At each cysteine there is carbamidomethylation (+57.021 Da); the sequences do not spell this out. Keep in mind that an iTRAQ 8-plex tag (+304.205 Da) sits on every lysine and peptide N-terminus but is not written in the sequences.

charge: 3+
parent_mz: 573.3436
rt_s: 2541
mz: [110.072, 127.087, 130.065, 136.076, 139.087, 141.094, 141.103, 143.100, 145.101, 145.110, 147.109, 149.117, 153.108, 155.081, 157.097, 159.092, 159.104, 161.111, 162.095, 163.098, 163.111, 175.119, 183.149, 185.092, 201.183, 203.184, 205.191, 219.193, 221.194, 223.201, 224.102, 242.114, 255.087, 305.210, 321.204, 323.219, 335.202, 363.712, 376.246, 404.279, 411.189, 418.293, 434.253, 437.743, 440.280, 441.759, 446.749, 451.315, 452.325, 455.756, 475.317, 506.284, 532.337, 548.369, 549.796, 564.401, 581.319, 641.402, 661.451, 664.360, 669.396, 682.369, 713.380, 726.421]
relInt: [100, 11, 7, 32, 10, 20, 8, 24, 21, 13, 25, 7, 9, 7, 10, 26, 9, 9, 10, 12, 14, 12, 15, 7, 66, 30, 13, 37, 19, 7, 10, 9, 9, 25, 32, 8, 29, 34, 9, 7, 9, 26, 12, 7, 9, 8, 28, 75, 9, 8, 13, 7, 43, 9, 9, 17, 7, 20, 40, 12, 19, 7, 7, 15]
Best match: LGGHGPSFPLK, 0.99
Modified residues: only the fixed ones | Formula: C66[13C]14H128N20[15N]2O19 | Calculated monoisotopic mass: 1717.0136 Da | Matched intensity: 43% | Bond coverage: 9 of 10 | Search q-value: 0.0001 | Taxon: Homo sapiens | Order taken from the database: P6-S7
Marked peaks:
mz,ion
110.07,imm(H)
224.10,GPS-H2O internal
242.11,GPS internal
305.21,tag ion
335.20,b4++
363.71,b5++
418.29,b1
446.75,b7-H2O++
451.32,y1
455.76,b7++
475.32,b2
532.34,b3
564.40,y2
641.40,a4
661.45,y3
669.40,b4
726.42,b5

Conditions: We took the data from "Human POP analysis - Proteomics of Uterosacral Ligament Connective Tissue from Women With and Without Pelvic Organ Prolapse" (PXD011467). Sample species: Homo sapiens. Digested with trypsin. The spectra were recorded on Q Exactive.